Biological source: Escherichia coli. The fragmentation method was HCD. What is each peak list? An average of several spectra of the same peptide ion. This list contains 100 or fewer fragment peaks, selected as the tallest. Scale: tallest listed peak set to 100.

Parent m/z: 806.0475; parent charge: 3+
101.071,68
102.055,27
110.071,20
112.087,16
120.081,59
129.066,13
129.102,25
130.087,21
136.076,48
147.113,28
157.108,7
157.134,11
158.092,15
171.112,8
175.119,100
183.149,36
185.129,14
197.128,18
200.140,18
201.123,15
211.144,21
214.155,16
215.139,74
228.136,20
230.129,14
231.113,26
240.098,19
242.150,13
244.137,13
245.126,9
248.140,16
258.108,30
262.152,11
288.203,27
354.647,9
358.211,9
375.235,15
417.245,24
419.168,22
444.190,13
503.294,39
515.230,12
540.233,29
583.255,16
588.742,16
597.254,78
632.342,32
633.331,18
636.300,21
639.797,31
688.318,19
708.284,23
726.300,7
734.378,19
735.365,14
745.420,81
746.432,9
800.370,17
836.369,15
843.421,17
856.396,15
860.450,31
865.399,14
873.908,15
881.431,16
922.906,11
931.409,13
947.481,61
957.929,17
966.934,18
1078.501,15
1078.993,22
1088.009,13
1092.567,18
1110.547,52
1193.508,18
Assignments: 175.119 = y1 +R; 262.152 = y2 +S; 375.235 = y3 +L; 503.294 = y4 +Q; 632.342 = y5 +E; 745.420 = y6 +L; 860.450 = y7 +D; 947.481 = y8 +S; 1110.547 = y9 +Y; 931.409 = y15^2+; 966.934 = y16^2+ +A; 1193.508 = b10; 157.108 = y1-H2O; 158.092 = y1-NH3; 244.137 = y2-H2O; 245.126 = y2-NH3; 358.211 = y3-NH3; 843.421 = y7-NH3; 922.906 = y15-NH3^2+; 957.929 = y16-H2O^2+; 1078.501 = y18-H2O^2+; 1078.993 = y18-NH3^2+; 215.139 = a2; 800.370 = precursor-NH3^3+; 157.134 = internal LA-CO; 185.129 = internal LA; 200.140 = internal NI-CO; 201.123 = internal LS; 214.155 = internal QL-CO; 228.136 = internal NI; 240.098 = internal EQ-H2O; 242.150 = internal QL; 258.108 = internal EQ; 101.071 = Q immonium; 102.055 = E immonium; 112.087 = R-NH3 immonium; 136.076 = Y immonium; 746.432 = y6 13C
Best hit: IEQLADEIENIYSDLEQLSR with a potassium ion in place of a proton (+37.956 Da); the site is not settled
Certainty: 99%
Other contenders: -
Protein match: Magnesium transport protein CorA (corA, P0ABI4)
Protein's organism: Escherichia coli